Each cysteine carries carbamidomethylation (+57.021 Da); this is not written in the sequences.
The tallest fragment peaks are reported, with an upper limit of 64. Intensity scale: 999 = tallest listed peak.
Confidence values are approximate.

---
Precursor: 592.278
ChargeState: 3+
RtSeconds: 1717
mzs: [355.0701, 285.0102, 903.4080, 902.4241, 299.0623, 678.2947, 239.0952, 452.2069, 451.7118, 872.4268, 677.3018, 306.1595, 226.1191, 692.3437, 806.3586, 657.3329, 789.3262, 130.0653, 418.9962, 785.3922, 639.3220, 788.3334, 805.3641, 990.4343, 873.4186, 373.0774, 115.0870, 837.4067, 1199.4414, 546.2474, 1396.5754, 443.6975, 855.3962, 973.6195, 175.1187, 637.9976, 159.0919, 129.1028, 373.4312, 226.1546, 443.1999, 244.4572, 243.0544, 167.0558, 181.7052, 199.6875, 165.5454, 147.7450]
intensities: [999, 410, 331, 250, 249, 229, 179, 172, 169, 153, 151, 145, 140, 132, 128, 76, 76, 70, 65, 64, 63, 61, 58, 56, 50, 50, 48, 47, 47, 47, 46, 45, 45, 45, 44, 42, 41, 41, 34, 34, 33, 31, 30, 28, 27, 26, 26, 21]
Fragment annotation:
immonium W	159.0919
y1+	175.1187
b2+	226.1546
y2+	306.1595
y7-H2O++	443.1999
y7-NH3++	443.6975
y7++	452.2069
b6-H2O+	639.3220
b6+	657.3329
y5+	677.3018
b7+	785.3922
y6-H2O+	788.3334
y6-NH3+	789.3262
y6+	806.3586
b8-NH3+	855.3962
b8+	872.4268
y7+	903.4080
y8+	990.4343
Candidate: KPASWSQSPQ[Deamidated]NQEMR (0.40) or KPASWSQSPQNQ[Deamidated]EMR (0.30) or KPASWSQSPQN[Deamidated]QEMR (0.25)
Localization is not certain.
Source protein: Storkhead-box protein 1 (STOX1, Q6ZVD7) | Position in protein: 880-894 | Organism: Homo sapiens | Measured neutral mass: 1773.812 Da

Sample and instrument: Sampled organism(s): Homo sapiens. Protein cleavage by trypsin. Precursors were fragmented using HCD.